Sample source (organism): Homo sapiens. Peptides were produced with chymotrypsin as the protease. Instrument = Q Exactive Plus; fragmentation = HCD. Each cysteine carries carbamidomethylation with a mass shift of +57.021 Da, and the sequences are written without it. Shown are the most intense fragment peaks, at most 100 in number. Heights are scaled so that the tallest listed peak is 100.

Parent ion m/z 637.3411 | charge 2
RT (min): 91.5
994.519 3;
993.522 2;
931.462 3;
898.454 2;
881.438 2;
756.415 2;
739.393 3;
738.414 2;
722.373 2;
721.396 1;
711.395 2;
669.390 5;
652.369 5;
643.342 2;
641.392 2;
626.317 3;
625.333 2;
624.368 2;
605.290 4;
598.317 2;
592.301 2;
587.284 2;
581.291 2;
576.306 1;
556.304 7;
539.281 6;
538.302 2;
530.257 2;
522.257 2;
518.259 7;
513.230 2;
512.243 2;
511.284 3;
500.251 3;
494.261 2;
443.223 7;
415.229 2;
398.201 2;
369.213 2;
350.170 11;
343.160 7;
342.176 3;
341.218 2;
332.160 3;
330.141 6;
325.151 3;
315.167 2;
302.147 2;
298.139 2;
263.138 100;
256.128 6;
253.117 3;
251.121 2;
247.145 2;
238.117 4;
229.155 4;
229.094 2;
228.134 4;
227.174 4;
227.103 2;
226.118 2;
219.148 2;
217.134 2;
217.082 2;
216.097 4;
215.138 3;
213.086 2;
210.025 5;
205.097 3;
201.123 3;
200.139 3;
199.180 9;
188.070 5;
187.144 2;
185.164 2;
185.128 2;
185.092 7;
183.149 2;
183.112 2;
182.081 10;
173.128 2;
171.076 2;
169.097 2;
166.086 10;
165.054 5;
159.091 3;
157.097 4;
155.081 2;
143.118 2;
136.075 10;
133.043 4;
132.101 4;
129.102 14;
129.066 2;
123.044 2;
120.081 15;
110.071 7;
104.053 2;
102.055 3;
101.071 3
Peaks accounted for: {"166.09": "y1", "263.14": "y2", "350.17": "y3", "518.26": "y5", "605.29": "y6", "227.17": "b2", "556.30": "b5", "669.39": "b6", "756.42": "b7", "332.16": "y3-H2O", "500.25": "y5-H2O", "587.28": "y6-H2O", "538.30": "b5-H2O", "539.28": "b5-NH3", "652.37": "b6-NH3", "738.41": "b7-H2O", "739.39": "b7-NH3", "994.52": "b10-NH3", "199.18": "a2", "641.39": "a6", "157.10": "internal-SP-CO", "169.10": "internal-PA", "173.13": "internal-IS-CO", "183.11": "internal-IS-H2O", "185.09": "internal-SP", "187.14": "internal-IT-CO", "200.14": "internal-NI-CO", "201.12": "internal-IS", "215.14": "internal-IT", "216.10": "internal-TN", "228.13": "internal-NI", "229.09": "internal-NN", "238.12": "internal-SPA-H2O", "256.13": "internal-SPA", "315.17": "internal-NIS", "330.14": "internal-TNN", "342.18": "internal-NNI", "343.16": "internal-SPAS", "369.21": "internal-ISPA", "443.22": "internal-ITNN", "120.08": "immonium F"}
Candidate peptides: {"LITNNISPASPF": 0.99}
Modified residues: none; Formula: C58H92N14O18; Theoretical neutral mass: 1272.6714 Da; Backbone bonds with an ion: 7 of 11; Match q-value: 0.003; From protein: NADH-ubiquinone oxidoreductase chain 5 (MT-ND5, P03915); Residues: 467-478; Protein's organism: Homo sapiens